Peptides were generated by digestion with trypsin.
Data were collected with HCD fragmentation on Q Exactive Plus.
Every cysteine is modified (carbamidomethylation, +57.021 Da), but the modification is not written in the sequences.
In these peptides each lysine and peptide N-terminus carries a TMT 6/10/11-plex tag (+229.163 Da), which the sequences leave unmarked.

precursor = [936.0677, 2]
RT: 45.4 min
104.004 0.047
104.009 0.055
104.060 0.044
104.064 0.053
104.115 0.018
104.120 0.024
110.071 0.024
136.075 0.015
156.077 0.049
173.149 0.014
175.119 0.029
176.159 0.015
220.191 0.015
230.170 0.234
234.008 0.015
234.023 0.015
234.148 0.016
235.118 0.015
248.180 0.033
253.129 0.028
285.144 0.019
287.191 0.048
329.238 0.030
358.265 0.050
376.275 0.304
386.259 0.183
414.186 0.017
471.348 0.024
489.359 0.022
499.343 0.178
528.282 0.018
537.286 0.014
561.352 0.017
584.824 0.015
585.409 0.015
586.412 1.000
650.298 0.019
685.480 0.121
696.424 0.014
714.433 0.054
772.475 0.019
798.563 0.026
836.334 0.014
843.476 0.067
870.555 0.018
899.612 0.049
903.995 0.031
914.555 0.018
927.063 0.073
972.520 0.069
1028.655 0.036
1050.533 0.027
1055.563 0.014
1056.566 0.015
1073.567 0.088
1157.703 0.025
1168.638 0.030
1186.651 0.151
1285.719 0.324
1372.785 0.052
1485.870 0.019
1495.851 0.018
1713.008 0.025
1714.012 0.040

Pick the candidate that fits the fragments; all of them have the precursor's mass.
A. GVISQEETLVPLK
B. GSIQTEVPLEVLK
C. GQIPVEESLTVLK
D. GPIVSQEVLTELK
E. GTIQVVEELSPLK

A; GVISQEETLVPLK. Matched b and y ions: 20 for A, 4 for B, 4 for C, 4 for D and 6 for E.

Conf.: very high
Assignments:
- 376.275: y1
- 489.359: y2
- 586.412: y3
- 685.480: y4
- 798.563: y5
- 899.612: y6
- 1028.655: y7
- 1157.703: y8
- 1372.785: y10
- 1485.870: y11
- 287.191: b1
- 386.259: b2
- 499.343: b3
- 714.433: b5
- 843.476: b6
- 972.520: b7
- 1073.567: b8
- 1186.651: b9
- 1285.719: b10
- 1495.851: b12
- 696.424: b5-H2O
- 1055.563: b8-H2O
- 1168.638: b9-H2O
- 358.265: a2
- 471.348: a3
- 927.063: prec-H2O++
- 230.170: tag ion
- 1056.566: b8-H2O 13C